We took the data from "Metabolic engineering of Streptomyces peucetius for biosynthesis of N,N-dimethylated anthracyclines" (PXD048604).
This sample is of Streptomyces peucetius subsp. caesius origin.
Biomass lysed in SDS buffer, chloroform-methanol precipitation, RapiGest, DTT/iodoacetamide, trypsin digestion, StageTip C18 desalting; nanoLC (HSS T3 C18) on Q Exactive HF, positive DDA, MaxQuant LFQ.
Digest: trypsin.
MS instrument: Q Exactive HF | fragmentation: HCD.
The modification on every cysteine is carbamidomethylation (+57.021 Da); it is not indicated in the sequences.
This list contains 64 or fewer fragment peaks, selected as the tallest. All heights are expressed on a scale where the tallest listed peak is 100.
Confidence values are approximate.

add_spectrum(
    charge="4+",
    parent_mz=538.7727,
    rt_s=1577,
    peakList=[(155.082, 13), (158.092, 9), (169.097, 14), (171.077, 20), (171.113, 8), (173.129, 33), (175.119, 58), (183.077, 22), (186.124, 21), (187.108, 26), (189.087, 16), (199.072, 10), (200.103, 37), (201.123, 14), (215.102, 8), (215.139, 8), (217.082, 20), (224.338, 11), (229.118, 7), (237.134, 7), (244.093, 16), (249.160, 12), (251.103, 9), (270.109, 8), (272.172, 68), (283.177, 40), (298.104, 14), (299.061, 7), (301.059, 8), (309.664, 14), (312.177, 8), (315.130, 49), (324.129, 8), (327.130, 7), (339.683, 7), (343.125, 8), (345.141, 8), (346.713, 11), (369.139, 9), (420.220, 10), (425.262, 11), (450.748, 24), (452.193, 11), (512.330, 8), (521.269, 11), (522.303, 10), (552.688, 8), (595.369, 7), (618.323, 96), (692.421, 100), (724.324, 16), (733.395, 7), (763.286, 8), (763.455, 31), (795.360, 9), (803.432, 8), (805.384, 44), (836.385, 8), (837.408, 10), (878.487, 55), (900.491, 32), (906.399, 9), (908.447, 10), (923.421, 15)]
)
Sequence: TDQAPRPEDEIPGKPTSASR
Confidence: 0.90
Calculated monoisotopic mass: 2151.0556 Da | Mass error: +2.8 ppm | Protein match: Acyl-CoA thioesterase (OGH68_13870, A0ABY6I919) | Organism: Streptomyces peucetius
Matched peaks: 158.092 [y(1)-NH3], 175.119 [y(1)], 189.087 [a(2)], 199.072 [b(2)-H2O], 217.082 [b(2)], 283.177 [int. PGK], 309.664 [y(6)++], 315.130 [int. DQA], 327.130 [b(3)-H2O], 345.141 [b(3)], 420.220 [y(4)], 450.748 [y(9)++], 521.269 [y(5)], 618.323 [y(6)], 724.324 [int. PRPEDE], 803.432 [y(8)], 900.491 [y(9)]